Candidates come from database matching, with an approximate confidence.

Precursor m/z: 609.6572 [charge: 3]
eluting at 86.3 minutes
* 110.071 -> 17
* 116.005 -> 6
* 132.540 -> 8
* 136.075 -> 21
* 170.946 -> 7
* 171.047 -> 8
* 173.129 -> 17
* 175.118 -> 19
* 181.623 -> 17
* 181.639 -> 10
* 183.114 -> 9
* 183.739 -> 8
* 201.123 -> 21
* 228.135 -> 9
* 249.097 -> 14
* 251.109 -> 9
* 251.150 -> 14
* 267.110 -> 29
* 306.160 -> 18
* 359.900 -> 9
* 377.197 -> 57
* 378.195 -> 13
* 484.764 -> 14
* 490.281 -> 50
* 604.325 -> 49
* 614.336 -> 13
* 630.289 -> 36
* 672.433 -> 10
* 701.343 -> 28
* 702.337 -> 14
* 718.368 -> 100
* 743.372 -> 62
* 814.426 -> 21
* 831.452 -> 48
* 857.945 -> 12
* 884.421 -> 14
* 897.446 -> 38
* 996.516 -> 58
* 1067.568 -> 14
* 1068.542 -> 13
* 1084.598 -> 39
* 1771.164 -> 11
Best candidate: LSYLHEPGVLNNLAMR - near certain
Mods: none
Chemical formula: C81H131N23O23S
Share of listed intensity explained: 78%
Backbone bonds with an ion: 11 of 15
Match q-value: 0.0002
Observed mass: 1825.950 Da
Fragment ions: 110.071 = imm H, 136.075 = imm Y, 173.129 = a2, 175.118 = y1, 183.114 = b2-H2O, 201.123 = b2, 228.135 = internal LN, 249.097 = internal HE-H2O, 251.150 = internal LH, 267.110 = internal HE, 306.160 = y2, 377.197 = y3, 490.281 = y4, 604.325 = y5, 614.336 = b5, 701.343 = y6-NH3, 718.368 = y6, 743.372 = b6, 814.426 = y7-NH3, 831.452 = y7, 897.446 = b8, 996.516 = b9, 1067.568 = y10-NH3, 1084.598 = y10

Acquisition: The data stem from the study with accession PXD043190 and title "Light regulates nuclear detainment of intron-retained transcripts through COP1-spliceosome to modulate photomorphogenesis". Sample from Arabidopsis thaliana. The digestion used trypsin. Instrument: Orbitrap Fusion (fragmentation by HCD).